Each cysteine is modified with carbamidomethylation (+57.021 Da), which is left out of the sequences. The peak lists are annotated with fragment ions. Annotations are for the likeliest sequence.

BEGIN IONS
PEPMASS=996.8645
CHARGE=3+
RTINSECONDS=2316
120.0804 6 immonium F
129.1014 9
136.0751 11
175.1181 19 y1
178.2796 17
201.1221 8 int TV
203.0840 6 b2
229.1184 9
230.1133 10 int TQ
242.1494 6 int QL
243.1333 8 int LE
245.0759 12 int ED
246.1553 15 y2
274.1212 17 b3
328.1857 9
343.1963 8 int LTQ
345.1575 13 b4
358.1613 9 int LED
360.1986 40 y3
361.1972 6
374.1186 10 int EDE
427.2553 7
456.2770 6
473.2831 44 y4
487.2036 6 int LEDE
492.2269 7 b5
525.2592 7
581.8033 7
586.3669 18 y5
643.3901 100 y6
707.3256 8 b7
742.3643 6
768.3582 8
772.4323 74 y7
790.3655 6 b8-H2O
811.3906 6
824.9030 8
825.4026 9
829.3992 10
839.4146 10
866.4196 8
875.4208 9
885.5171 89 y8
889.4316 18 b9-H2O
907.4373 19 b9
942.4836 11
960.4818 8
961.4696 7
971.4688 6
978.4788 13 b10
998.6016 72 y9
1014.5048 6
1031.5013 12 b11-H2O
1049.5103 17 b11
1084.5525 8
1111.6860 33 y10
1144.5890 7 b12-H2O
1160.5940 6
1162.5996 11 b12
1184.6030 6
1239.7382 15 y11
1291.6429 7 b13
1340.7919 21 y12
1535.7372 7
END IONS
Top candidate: MAAAFNTTVAALEDELTQLILEGLINAR [0.99]
PTMs: none; Formula: C131H218N34O43S; Calculated monoisotopic mass: 2987.5638 Da; Error: +2.6 ppm; Share of listed intensity explained: 77%; Cleavages seen: 22 of 27; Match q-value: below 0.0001; Source protein: COP9 signalosome complex subunit 1 (Gps1, Q99LD4); Species: Mus musculus; Observed mass: 2987.572 Da; Order not fixed by the main ion series: M1-A2, N6-T7, T8-V9, D14-L16
Likely interfering peptide: DLVVLLFETALLSSGFSLEDPQTHSNR, 3+, precursor 996.85. Ions: 229.1184 -> b2, 328.1857 -> b3, 427.2553 -> b4, 742.3643 -> y6, 839.4146 -> y7

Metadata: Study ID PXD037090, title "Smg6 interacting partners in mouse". The sample was prepared from Mus musculus. Recorded for this sample: material: chromatoid body from testis; genotype: control (Smg6 floxed, Ngn3-Cre negative); extract: DDX4 immunoprecipitation (chromatoid body isolation). Digestion enzyme: trypsin. The mass spectrometer used was LTQ Orbitrap Elite, with HCD as the fragmentation method.